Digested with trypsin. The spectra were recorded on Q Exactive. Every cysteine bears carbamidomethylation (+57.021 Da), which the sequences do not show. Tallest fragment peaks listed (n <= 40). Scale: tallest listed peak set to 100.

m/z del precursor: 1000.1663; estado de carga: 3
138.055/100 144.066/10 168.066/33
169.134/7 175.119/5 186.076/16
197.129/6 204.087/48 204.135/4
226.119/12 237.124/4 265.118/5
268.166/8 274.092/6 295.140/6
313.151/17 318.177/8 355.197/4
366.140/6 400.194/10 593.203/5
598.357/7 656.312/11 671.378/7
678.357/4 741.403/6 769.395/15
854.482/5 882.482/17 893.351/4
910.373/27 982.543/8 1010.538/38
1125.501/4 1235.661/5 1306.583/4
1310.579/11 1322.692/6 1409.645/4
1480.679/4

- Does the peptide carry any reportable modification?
  Modifications to report: none.

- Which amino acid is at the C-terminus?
  K = lysine.

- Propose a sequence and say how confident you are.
  RQDQQIIQPQSPVAVGQSKPGCYDNGK [confident]

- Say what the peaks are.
  204.135 y2 | 268.166 int(PVA) | 295.140 int(PQS-H2O) | 313.151 int(PQS) | 318.177 y3 | 355.197 int(SPVA) | 400.194 b3 | 593.203 int(PGCYD) | 656.312 b5 | 741.403 a6 | 769.395 b6 | 854.482 a7 | 882.482 b7 | 893.351 y8-NH3 | 910.373 y8 | 982.543 a8 | 1010.538 b8 | 1125.501 y10 | 1235.661 b10 | 1310.579 y12 | 1322.692 b11 | 1409.645 y13 | 1480.679 y14

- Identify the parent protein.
  Fibronectin (FN1, Q28377), residues 31 to 57.

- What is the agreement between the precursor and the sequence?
  Using the theoretical m/z of 1000.1648, one obtains an error of +1.5 ppm.